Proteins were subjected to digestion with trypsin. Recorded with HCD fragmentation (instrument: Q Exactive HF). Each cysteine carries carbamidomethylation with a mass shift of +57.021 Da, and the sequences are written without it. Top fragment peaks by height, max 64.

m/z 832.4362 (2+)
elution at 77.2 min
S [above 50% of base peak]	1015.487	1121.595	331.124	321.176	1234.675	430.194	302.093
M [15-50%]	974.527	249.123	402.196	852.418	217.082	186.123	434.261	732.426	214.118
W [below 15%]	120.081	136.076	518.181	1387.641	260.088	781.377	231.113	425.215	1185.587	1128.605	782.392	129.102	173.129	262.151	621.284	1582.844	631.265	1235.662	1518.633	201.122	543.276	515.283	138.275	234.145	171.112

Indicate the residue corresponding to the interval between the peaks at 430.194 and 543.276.
Observed 113.082, residue mass 113.084, matched to leucine or isoleucine (L/I).

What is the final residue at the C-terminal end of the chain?
That is lysine (K).

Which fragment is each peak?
{"234.145": "y2", "321.176": "y3", "434.261": "y4", "732.426": "y7", "974.527": "y9", "1121.595": "y10", "1234.675": "y11", "217.082": "b2", "331.124": "b3", "430.194": "b4", "543.276": "b5", "129.102": "y1-H2O", "402.196": "a4", "515.283": "a5", "173.129": "IS-CO internal", "186.123": "NV-CO internal", "201.122": "IS internal", "214.118": "NV internal", "120.081": "imm(F)"}

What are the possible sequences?
#1 SENVLFNQGQIISSK (99%)
Probable co-eluting peptide: EFSDGIYANEIYSR, 2+, precursor 832.38. Ions: y2 262.151, y3 425.215, y7 852.418, y8 1015.487, y10 1185.587, y12 1387.641